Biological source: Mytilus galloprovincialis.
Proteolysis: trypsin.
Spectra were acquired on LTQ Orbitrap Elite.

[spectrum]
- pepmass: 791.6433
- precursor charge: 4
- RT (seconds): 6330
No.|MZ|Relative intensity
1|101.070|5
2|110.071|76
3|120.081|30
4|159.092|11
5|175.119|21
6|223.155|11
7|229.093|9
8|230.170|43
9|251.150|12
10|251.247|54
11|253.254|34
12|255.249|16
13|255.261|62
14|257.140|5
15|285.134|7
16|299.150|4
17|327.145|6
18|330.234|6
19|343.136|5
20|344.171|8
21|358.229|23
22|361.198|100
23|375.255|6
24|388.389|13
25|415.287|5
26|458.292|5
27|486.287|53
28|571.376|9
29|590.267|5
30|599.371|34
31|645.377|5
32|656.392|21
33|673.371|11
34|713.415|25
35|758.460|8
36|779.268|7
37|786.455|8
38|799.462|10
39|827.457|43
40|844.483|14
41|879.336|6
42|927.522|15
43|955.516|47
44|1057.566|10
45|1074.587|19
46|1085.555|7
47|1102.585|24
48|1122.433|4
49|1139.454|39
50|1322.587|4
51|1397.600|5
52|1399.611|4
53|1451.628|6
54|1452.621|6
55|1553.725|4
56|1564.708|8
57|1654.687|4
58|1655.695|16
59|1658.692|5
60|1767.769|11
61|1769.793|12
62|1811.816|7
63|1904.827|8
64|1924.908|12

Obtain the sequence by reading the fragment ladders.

Precursor m/z 791.6433, charge 4+, neutral mass 3162.544 Da.

y series, C-terminal residue first, counted from water plus a proton (19.018):
y1 175.119: +156.101 = R
y2 361.198: +186.079 = W
y4 590.267: +229.069 = maybe D + N; order not shown
y6 879.336: +289.069 = maybe C(+57.02) + E; order not shown
y8 1139.454: +260.118 = maybe L/I + M(+15.99), or P + Y; order not shown
y10 1553.725: +414.271 = maybe G + K(+229.16); order not shown
y12 1811.816: +258.091 = a gap consistent with E + E
y13 1924.908: +113.092 = L/I
Last y -> MH+ (whole peptide): 1238.64 = a gap (residues unknown)

Stepping through the b ions from the N-terminus, beginning from a proton (1.007):
b1 358.229: +357.222 = Q with the terminal +229.16
b2 486.287: +128.058 = Q
b3 599.371: +113.084 = L/I
b4 656.392: +57.021 = G
b5 713.415: +57.023 = G
b6 827.457: +114.042 = N
b7 955.516: +128.059 = Q
b8 1102.585: +147.069 = F

Given the precursor mass, the b ion at 1102.585 and the y ion at 1924.908 break bonds that are 137.07 apart: H

So far the sequence reads [TMT6plex]-QQLGGNQFHL<gap 258.091><gap 414.271><gap 260.118><gap 289.069><gap 229.069>WR, with masses in place of the unread parts. Any L could be I.

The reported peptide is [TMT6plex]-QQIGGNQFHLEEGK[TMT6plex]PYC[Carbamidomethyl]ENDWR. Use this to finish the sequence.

Gap 258.091 -> EE (258.085)
Gap 414.271 -> GK[TMT6plex] (414.279)
Gap 260.118 -> PY (260.116)
Gap 289.069 -> C[Carbamidomethyl]E (289.073)
Gap 229.069 -> ND (229.070)
The peptide's calculated mass is 3162.535 Da.

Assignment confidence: 0.99
Interpreted peaks:
101.07: Q immonium
110.07: H immonium
120.08: F immonium
159.09: W immonium
175.12: y1
223.16: HL-CO internal
229.09: GGN internal
230.17: whole tag
251.15: HL internal
257.14: FH-CO internal
285.13: FH internal
330.23: a1
344.17: y2-NH3
358.23: b1
361.20: y2
415.29: GK[TMT6plex] internal
458.29: a2
486.29: b2
571.38: a3
590.27: y4
599.37: b3
656.39: b4
673.37: EEGK[TMT6plex] internal
713.42: b5
779.27: PYC[Carbamidomethyl]END internal
799.46: a6
827.46: b6
879.34: y6
927.52: a7
955.52: b7
1074.59: a8
1085.56: b8-NH3
1102.59: b8
1122.43: y8-NH3
1139.45: y8
1553.73: y10
1811.82: y12
1924.91: y13